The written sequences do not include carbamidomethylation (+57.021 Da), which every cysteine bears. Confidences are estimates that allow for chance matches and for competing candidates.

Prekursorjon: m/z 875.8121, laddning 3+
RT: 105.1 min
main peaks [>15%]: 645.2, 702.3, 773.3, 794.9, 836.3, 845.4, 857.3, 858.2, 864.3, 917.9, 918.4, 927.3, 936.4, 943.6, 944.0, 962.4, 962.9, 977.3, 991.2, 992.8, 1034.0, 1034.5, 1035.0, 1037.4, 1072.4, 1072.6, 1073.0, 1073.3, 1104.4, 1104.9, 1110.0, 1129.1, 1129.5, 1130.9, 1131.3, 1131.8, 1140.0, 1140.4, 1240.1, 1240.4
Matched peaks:
645.2	y6 or b13++
702.3	y7
773.3	y8
794.9	b16++
845.4	b17++
864.3	b9
927.3	b18++
936.4	y9
962.4	b19++
991.2	b20++
1037.4	y10
1104.4	b22++
1129.5	y23-H2O++
1140.0	b23++
1240.4	b25++
Candidates: {"HLVSGIGAEVLNVDALTYAGNLASLK": "90%"}
Modified residues: none
Monoisotopic mass: 2624.4174 Da
Precursor mass error: -1.1 ppm
Matched intensity: 39%
Backbone bonds with an ion: 9 of 25
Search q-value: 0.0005
Precursor neutral mass: 2624.414 Da

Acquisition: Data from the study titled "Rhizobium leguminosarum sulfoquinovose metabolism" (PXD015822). The sample comes from Rhizobium cf. leguminosarum. The sample: material: whole cell lysate; treatment: sulfoquinovose. The protein sample was treated with trypsin for digestion. Fragmentation by CID; spectra measured on LTQ Orbitrap Elite. The fragment scans are low resolution (about ±0.5 m/z).